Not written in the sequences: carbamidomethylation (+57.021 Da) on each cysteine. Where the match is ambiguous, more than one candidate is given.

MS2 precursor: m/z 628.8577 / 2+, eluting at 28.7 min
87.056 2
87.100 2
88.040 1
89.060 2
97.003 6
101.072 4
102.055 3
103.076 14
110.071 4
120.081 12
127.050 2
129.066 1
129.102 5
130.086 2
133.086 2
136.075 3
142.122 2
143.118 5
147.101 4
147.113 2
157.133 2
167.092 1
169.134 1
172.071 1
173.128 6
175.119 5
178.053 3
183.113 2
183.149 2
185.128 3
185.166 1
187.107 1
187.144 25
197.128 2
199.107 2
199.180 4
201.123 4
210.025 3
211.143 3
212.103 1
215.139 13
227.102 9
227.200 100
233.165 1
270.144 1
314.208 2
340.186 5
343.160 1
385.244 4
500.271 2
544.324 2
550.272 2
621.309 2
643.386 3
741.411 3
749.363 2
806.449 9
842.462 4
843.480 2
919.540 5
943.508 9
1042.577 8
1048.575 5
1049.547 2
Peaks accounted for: [(187.144, "a2"), (215.139, "b2"), (943.508, "y8"), (1042.577, "y9"), (842.462, "y7"), (101.072, "imm Q"), (385.244, "y3"), (185.128, "y1"), (741.411, "y6"), (197.128, "b2-H2O"), (314.208, "b3"), (500.271, "y4"), (88.040, "imm D")]
Possible sequences: {"TIVTTLQDSIR[Label:13C(6)15N(4)]": 0.99}
Modified residues: a heavy SILAC label on R11
Formula: C47[13C]6H95N11[15N]4O19
Calculated monoisotopic mass: 1255.7011 Da
Mass error: -0.2 ppm
Share of listed intensity explained: 23%
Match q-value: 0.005
Precursor neutral mass: 1255.701 Da
Order taken from the database: T1-I2, L6-Q7, S9-I10

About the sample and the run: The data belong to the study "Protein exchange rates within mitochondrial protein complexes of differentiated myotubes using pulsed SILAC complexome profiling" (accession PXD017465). The specimen is from Mus musculus. Sample details: strain: C2C12; material: differentiated myotubes, mitochondrial fraction; treatment: pulsed SILAC heavy arginine and lysine; time: 6 hours labelling. Enzyme: trypsin. Fragmentation was carried out by HCD, with Q Exactive as the instrument.